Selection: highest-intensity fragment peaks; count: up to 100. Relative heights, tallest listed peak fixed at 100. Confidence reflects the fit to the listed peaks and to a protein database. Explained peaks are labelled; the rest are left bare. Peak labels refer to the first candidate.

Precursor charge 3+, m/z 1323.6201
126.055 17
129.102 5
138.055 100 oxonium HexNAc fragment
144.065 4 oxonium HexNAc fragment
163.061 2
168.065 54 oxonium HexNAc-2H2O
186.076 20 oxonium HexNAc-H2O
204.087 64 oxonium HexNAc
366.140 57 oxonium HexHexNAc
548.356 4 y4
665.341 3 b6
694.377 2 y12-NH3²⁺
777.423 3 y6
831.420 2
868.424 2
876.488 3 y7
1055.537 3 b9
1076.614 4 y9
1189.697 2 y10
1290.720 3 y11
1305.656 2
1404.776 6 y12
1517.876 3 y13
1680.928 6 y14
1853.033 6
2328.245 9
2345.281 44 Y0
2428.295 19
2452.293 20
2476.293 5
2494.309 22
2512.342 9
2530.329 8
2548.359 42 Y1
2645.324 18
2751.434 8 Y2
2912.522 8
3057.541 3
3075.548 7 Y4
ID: N(+1622.58)QTHAIYINTLSLVNDFIIR via the M+1 peak (prob. 0.90)
Modified residues: an N-glycan of composition HexNAc4Hex5 on N1
Calculated monoisotopic mass: 3966.8355 Da
Neutral mass: 3967.838 Da (M+1 peak)

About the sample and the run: The digestion used trypsin.